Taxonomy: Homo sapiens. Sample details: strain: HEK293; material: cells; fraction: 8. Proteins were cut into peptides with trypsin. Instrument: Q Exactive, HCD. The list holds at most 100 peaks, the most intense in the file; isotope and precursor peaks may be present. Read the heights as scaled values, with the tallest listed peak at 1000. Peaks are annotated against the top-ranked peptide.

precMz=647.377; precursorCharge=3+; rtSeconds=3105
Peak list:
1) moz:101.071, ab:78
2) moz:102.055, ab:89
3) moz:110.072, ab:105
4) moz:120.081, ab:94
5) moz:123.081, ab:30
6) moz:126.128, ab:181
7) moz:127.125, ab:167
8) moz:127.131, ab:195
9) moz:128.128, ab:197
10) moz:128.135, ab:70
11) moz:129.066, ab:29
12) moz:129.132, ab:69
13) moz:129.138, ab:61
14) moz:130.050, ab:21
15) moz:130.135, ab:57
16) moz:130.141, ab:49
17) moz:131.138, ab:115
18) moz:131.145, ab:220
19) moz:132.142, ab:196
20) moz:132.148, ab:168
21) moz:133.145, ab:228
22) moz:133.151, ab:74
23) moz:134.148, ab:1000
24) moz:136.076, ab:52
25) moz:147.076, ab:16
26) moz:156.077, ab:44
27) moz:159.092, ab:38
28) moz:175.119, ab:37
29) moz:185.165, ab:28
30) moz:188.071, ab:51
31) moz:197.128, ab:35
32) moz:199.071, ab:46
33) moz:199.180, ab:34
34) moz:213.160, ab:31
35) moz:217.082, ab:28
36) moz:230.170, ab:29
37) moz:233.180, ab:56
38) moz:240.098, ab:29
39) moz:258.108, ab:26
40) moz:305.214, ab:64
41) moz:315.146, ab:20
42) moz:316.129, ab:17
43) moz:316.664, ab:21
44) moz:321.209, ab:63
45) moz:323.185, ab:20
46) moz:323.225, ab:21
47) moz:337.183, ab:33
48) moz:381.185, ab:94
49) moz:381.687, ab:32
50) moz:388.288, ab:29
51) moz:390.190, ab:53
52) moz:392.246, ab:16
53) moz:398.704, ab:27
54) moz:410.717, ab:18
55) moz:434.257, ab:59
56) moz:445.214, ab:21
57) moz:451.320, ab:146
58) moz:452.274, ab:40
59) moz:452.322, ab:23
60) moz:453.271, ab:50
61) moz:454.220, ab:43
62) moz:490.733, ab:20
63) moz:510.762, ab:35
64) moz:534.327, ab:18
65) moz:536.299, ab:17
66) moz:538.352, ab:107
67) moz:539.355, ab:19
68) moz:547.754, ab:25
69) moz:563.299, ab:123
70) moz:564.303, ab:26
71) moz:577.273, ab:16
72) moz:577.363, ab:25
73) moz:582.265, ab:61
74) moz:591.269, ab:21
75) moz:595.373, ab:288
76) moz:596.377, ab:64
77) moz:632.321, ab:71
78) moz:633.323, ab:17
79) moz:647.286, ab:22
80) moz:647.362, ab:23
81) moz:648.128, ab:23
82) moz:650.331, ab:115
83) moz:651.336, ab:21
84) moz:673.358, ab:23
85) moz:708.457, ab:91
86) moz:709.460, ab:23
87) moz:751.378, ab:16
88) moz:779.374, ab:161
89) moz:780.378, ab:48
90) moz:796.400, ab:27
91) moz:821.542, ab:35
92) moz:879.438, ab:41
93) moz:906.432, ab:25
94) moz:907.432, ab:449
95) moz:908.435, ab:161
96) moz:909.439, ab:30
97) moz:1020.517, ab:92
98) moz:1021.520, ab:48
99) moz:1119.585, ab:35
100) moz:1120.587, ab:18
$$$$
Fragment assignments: y1+ = 451.320, y2+ = 538.352, y3+ = 595.373, y4+ = 708.457, y5+ = 821.542, b1+ = 434.257, b2+ = 563.299, b3+ = 650.331, b4+ = 779.374, b5+ = 907.432, b6+ = 1020.517, b7+ = 1119.585, y3-H2O+ = 577.363, b3-H2O+ = 632.321, a4+ = 751.378, a5+ = 879.438, int. IV-CO = 185.165, int. ES-H2O = 199.071, int. IV = 213.160, int. ES = 217.082, int. EQ-H2O = 240.098, int. EQ = 258.108, immonium Q = 101.071, immonium E = 102.055, cleaved tag = 305.214, reporter = 126.128, reporter = 127.125, reporter = 127.131, reporter = 128.128, reporter = 128.135, reporter = 129.132, reporter = 129.138, reporter = 130.135, reporter = 130.141, reporter = 131.138, reporter = 131.145, reporter = 132.142, reporter = 132.148, reporter = 133.145, reporter = 133.151, reporter = 134.148, y1+ M+1 = 452.322, y2+ M+1 = 539.355, b2+ M+1 = 564.303, y3+ M+1 = 596.377, b3-H2O+ M+1 = 633.323, b3+ M+1 = 651.336, y4+ M+1 = 709.460, b4+ M+1 = 780.378, b5+ M+1 = 908.435, b5+ M+2 = 909.439, b6+ M+1 = 1021.520, b7+ M+1 = 1120.587
Interpretation: [TMTpro]-EESEQIVLIGSK[TMTpro]
How sure: secure
Also possible: none
Intensity explained: 78% | Bond coverage: 11 of 11 | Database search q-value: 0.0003 | From protein: Tyrosine-protein kinase SYK (SYK, P43405) | Taxon: Homo sapiens